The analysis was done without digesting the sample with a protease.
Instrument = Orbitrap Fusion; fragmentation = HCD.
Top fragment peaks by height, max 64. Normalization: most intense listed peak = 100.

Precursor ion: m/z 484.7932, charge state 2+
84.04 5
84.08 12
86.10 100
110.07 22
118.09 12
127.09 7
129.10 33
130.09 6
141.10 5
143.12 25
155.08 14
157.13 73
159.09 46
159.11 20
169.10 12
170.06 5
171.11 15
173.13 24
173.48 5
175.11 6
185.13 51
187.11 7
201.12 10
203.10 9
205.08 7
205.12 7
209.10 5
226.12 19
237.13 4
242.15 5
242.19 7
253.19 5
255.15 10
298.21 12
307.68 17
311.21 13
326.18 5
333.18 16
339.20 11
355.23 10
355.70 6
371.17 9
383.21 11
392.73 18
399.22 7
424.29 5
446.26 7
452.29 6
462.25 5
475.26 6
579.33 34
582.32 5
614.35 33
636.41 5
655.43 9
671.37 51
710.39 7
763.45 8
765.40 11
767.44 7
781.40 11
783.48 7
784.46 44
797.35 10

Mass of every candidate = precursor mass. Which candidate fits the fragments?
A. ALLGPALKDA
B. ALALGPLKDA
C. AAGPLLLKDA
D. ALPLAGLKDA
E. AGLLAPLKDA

Final answer: A, ALLGPALKDA. The b and y ions that match come to 13 for A, 7 for B, 4 for C, 7 for D and 8 for E.

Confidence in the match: 99%
Labelled peaks: 205.08 is y2, 333.18 is y3, 446.26 is y4, 614.35 is y6, 307.68 is y6^2+, 671.37 is y7, 784.46 is y8, 392.73 is y8^2+, 185.13 is b2, 298.21 is b3, 355.23 is b4, 452.29 is b5, 636.41 is b7, 157.13 is a2, 424.29 is a5, 127.09 is int. GP-CO, 141.10 is int. PA-CO, 143.12 is int. LG-CO, 155.08 is int. GP, 169.10 is int. PA, 171.11 is int. LG, 226.12 is int. GPA, 242.19 is int. LK, 339.20 is int. LGPA, 84.08 is Imm-K-NH3, 86.10 is Imm-L/I